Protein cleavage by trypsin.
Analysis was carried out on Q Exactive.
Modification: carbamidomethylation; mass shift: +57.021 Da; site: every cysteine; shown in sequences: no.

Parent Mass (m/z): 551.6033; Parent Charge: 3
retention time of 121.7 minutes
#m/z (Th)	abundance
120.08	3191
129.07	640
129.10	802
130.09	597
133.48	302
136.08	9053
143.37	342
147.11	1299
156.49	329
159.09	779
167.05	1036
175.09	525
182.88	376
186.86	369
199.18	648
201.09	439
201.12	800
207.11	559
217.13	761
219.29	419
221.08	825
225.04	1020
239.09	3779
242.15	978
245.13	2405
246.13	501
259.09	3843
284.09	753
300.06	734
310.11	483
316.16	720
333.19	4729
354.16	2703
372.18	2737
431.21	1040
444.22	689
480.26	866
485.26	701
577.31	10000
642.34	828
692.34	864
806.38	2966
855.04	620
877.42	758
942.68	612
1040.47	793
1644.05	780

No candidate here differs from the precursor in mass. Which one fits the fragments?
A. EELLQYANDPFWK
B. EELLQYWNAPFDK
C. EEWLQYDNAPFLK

A. Ion matches (b and y): 11 for A, 6 for B and 2 for C.

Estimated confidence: 0.99
Fragment assignments: 147.11 is y1; 333.19 is y2; 480.26 is y3; 577.31 is y4; 692.34 is y5; 806.38 is y6; 877.42 is y7; 1040.47 is y8; 259.09 is b2; 372.18 is b3; 485.26 is b4; 129.10 is y1-H2O; 130.09 is y1-NH3; 316.16 is y2-NH3; 354.16 is b3-H2O; 217.13 is int. PF-CO; 242.15 is int. LQ; 245.13 is int. PF; 431.21 is int. PFW; 120.08 is Imm-F; 136.08 is Imm-Y; 159.09 is Imm-W